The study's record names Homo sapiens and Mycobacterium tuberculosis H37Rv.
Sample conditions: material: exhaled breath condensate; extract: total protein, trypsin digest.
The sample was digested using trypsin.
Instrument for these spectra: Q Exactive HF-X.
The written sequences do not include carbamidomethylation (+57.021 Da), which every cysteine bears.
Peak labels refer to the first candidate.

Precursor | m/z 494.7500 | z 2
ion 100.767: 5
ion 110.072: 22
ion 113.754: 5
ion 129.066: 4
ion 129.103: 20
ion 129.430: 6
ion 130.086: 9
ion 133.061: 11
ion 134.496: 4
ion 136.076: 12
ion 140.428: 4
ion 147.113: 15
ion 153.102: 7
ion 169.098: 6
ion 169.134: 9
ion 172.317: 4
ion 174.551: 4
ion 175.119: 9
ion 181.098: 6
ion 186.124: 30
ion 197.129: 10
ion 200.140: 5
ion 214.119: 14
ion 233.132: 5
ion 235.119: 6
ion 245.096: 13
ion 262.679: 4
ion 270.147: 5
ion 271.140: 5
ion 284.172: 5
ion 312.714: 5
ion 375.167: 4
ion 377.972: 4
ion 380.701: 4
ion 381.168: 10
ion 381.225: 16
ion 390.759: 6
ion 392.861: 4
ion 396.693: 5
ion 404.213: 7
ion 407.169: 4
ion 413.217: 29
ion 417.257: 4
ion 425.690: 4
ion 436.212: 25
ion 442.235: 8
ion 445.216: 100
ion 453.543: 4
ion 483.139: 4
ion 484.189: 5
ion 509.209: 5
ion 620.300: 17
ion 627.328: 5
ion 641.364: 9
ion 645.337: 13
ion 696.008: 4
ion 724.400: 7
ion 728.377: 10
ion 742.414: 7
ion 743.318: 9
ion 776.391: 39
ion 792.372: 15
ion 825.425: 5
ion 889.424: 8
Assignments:
m/z 445.216: y7^2
m/z 413.217: y7-64^2
m/z 436.212: y7-18^2
m/z 110.072: Imm-H
m/z 129.103: y1-18
m/z 381.225: y3
m/z 147.113: y1
m/z 792.372: y6
m/z 245.096: internal PM(ox)
m/z 645.337: y5
m/z 136.076: Imm-Y
m/z 197.129: b2
m/z 728.377: y6-64
m/z 169.134: a2
m/z 743.318: internal PM(ox)YTPH
m/z 130.086: y1-17
m/z 889.424: y7
m/z 235.119: internal PH
m/z 509.209: internal PM(ox)YT
m/z 396.693: y6^2
m/z 825.425: y7-64
m/z 627.328: y5-18
m/z 284.172: y2
Peptide candidates:
  VPM(ox)YTPHK | 0.99
Mods: oxidation on M3
Formula: C45H69N11O12S
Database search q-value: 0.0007
Protein's organism: Mycobacterium tuberculosis
Measured neutral mass: 987.485 Da
Order taken from the database: Y4-T5